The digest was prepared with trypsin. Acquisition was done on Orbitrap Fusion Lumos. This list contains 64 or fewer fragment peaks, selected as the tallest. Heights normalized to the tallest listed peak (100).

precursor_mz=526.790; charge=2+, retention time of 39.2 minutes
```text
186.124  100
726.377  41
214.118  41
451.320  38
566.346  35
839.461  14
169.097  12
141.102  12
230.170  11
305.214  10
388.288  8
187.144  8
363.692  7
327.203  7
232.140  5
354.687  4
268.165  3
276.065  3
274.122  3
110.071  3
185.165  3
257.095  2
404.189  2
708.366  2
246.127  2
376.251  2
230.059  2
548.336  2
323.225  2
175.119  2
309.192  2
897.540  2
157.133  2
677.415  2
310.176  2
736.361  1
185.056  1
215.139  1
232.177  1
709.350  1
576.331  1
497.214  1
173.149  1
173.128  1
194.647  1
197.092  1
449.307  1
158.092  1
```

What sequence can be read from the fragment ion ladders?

The precursor's neutral mass is 1051.565 Da, given m/z 526.790 and charge 2+.

The y series is read from the C-terminus and starts from water plus a proton (19.018):
y1 451.320: +432.302 = K(+304.21)
y2 566.346: +115.026 = D
y3 726.377: +160.031 = C(+57.02)
y4 839.461: +113.084 = L/I
MH+ minus the last y ion: 213.11 = possibly G + R, or N + V (order not shown)

Starting from a proton (1.007), the b series reads from the N-terminus:
b? 214.118: +213.111 = possibly G + R, or N + V (order not shown)
b? 327.203: +113.085 = L/I
Going from the last b ion to the whole peptide (MH+ minus water): 707.36 = residues not identified by this step

Together the steps give [213.111 Da]LC(+57.02)DK(+304.21), with each open stretch written as its mass. L is written for L/I.

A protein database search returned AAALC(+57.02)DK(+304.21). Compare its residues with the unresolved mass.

213.111 Da is AAA, whose residues add up to 213.111.
Whole peptide: calculated 1051.566 Da, measured 1051.565.

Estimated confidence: probable, 95%
Labelled peaks:
ion	m/z
a3	186.124
b3	214.118
int(LC(+57.02)-CO)	246.127
int(LC(+57.02))	274.122
int(C(+57.02)D)	276.065
cleaved tag	305.214
b4-H2O	309.192
b4	327.203
y1	451.320
y2-H2O	548.336
y2	566.346
y3-H2O	708.366
y3-NH3	709.350
y3	726.377
y4	839.461